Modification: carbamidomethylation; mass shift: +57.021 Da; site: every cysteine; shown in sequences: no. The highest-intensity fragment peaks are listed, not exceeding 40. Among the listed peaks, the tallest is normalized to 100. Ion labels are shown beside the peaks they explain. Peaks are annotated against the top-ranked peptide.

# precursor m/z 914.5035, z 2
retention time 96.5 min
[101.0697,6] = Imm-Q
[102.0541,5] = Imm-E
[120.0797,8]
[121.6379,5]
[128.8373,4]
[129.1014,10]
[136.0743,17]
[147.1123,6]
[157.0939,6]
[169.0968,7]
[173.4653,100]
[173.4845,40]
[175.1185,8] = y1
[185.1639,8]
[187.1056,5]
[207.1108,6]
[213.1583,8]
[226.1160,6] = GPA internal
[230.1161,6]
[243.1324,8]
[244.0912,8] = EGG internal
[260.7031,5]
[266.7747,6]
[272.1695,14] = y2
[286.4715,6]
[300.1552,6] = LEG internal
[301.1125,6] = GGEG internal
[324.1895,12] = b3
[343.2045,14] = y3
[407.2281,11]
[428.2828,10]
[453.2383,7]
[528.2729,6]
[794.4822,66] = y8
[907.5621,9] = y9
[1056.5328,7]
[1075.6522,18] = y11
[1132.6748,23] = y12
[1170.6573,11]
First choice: [-17.0265]-QVLEGGEGPALPAALVAPR 99%
Formula: C82H134N22O25 | Theoretical neutral mass: 1826.9890 Da | Precursor error: +1.9 ppm | Intensity explained: 39% | Backbone bonds with an ion: 8 of 18 | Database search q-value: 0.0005 | Observed mass: 1826.992 Da

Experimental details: Organism of origin: Labeo rohita. Recorded for this sample: material: intestine tissue; treatment: vehicle (PBS injection); time: 48 hours post infection. The sample was digested using trypsin. Mass spectrometer: Orbitrap Fusion. Fragmentation method: HCD.